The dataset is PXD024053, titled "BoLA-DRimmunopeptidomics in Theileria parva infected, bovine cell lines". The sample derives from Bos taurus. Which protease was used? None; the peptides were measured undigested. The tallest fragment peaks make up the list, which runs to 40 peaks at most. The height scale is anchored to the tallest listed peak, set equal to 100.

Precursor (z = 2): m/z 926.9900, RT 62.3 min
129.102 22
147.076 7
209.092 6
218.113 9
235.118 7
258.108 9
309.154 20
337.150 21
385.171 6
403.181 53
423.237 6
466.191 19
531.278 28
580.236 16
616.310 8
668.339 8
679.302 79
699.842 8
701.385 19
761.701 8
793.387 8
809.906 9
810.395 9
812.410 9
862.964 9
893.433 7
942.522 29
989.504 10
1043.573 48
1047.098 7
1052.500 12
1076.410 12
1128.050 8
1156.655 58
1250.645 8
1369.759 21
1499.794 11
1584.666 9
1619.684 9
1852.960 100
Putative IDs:
1. EPGAENVLTLQGLKPDTA	90%
Modified residues: none | Chemical formula: C80H133N21O29 | Monoisotopic mass: 1851.9578 Da | Precursor error: +4.1 ppm | Intensity explained: 71% | Bond coverage: 7 of 17 | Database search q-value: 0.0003 | Protein's organism: Bos taurus | Measured neutral mass: 1851.965 Da | Order taken from the database: E1-E5, N6-V7, L10-Q11, G12-L13, P15-A18
Marked peaks:
- 403.181: y4
- 531.278: y5
- 701.385: y7
- 942.522: y9
- 1043.573: y10
- 1156.655: y11
- 1369.759: y13
- 810.395: b8
- 385.171: y4-H2O
- 812.410: y8-NH3
- 209.092: b2-H2O
- 337.150: b4-H2O
- 466.191: b5-H2O
- 580.236: b6-H2O
- 679.302: b7-H2O
- 893.433: b9-H2O
- 1852.960: p
- 258.108: internal-GAE